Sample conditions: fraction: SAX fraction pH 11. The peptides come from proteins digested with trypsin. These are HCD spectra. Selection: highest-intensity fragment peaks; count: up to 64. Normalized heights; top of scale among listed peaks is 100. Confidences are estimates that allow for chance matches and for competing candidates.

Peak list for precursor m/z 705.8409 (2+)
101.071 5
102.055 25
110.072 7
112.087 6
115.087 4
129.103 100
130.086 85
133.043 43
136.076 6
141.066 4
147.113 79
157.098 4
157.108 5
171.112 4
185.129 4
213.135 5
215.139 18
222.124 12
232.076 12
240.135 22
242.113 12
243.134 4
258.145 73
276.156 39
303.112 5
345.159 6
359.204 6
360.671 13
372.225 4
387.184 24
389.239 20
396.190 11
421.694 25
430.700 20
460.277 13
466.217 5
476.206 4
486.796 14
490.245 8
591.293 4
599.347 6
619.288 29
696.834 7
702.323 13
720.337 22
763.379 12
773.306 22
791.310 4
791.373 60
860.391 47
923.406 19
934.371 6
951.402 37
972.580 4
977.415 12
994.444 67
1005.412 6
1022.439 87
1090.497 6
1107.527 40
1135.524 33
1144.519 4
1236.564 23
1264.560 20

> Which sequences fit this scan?
RTTMETAC[Carbamidomethyl]ALEK (0.99)

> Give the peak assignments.
147.113: y1+, 276.156: y2+, 389.239: y3+, 460.277: y4+, 359.204: b3+, 490.245: b4+, 619.288: b5+, 720.337: b6+, 360.671: b6++, 791.373: b7+, 396.190: b7++, 951.402: b8+, 476.206: b8++, 1022.439: b9+, 1135.524: b10+, 1264.560: b11+, 129.103: y1-H2O+, 130.086: y1-NH3+, 258.145: y2-H2O+, 1236.564: y11-H2O+, 702.323: b6-H2O+, 387.184: b7-H2O++, 934.371: b8-NH3+, 1005.412: b9-NH3+, 591.293: a5+, 763.379: a7+, 923.406: a8+, 994.444: a9+, 1107.527: a10+, 696.834: parent-H2O++, 185.129: internal AL, 215.139: internal LE-CO, 232.076: internal AC[Carbamidomethyl], 243.134: internal LE, 303.112: internal AC[Carbamidomethyl]A, 345.159: internal C[Carbamidomethyl]AL, 102.055: Imm-E, 112.087: Imm-R-NH3, 133.043: Imm-C(cam)

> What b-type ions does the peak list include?
b3, b4, b5, b6, b7, b8, b9, b10 and b11.

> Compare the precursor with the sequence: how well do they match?
Theory gives m/z 705.8394; the error is then +2.1 ppm.